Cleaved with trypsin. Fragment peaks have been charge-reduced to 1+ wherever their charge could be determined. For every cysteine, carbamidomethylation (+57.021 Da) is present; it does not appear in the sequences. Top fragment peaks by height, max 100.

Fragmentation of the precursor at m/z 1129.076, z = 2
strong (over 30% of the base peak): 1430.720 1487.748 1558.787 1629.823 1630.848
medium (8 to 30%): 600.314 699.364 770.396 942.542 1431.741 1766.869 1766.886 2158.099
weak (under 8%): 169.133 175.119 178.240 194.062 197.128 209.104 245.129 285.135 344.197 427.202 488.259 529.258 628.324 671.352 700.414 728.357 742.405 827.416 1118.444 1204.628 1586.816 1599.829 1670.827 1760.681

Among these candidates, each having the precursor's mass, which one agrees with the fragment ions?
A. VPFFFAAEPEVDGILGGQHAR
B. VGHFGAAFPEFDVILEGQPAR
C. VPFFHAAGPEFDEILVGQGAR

C, which is VPFFHAAGPEFDEILVGQGAR. The b and y ions that match come to 5 for A, 3 for B and 18 for C.

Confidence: near certain
Peak identities: 1558.787 = y15, 1487.748 = y14, 1629.823 = y16, 1430.720 = y13, 1766.886 = y17, 699.364 = b6, 942.542 = y9, 770.396 = b7, 2158.099 = y20, 628.324 = b5, 488.259 = y5, 700.414 = y7, 285.135 = FH internal, 529.258 = PFFH internal, 344.197 = b3, 245.129 = PF internal, 197.128 = b2, 209.104 = HA internal, 1204.628 = y11, 175.119 = y1, 827.416 = b8, 1670.827 = b15, 742.405 = a7, 169.133 = a2